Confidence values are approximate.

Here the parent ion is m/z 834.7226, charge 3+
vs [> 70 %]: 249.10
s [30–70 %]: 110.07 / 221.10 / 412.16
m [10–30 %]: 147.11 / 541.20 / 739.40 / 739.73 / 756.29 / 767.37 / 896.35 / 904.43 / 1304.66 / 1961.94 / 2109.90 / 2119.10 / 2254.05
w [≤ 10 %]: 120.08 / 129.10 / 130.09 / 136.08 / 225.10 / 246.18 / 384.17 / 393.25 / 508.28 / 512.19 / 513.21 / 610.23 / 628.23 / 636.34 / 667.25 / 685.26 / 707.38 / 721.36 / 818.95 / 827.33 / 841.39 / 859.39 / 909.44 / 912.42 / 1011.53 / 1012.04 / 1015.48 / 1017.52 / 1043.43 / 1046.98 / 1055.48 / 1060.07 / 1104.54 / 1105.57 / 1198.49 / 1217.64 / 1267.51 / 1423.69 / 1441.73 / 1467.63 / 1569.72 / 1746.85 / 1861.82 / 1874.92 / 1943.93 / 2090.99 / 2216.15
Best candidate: [Gln->pyro-Glu]-QHYESGAASFHSLSLHMQDFVK, probability 99%
PTMs: cyclisation to pyroglutamate on the N-terminus
Chemical formula: C112H160N30O34S
Share of listed intensity explained: 80%
Cleavages seen: 18 of 21
Marked peaks: 249.10 b2, 412.16 b3, 221.10 a2, 110.07 H immonium, 1304.66 y11, 541.20 b4, 904.43 y7, 1961.94 y18, 2254.05 y20, 767.37 y6, 756.29 b7, 2109.90 b19, 147.11 y1, 896.35 b9-H2O, 827.33 b8, 1943.93 y18-H2O, 1874.92 y17, 2090.99 y19, 1104.54 y9, 628.23 b5, 1217.64 y10, 120.08 F immonium, 393.25 y3, 859.39 b16-H2O++, 129.10 y1-H2O, 685.26 b6, 384.17 a3, 1467.63 b14-H2O, 246.18 y2, 1017.52 y8, 1198.49 b11, 136.08 Y immonium, 130.09 y1-NH3, 512.19 internal HMQD, 1267.51 b12-H2O, 1746.85 y15, 513.21 a4, 667.25 b6-H2O, 721.36 y12++, 508.28 y4, 1441.73 y12, 610.23 b5-H2O, 225.10 internal HS

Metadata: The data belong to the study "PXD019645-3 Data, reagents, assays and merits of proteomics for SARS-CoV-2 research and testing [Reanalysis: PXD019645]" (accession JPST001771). Experimental condition: material: cells. The proteins were cleaved with trypsin. Source instrument: Orbitrap Fusion Lumos.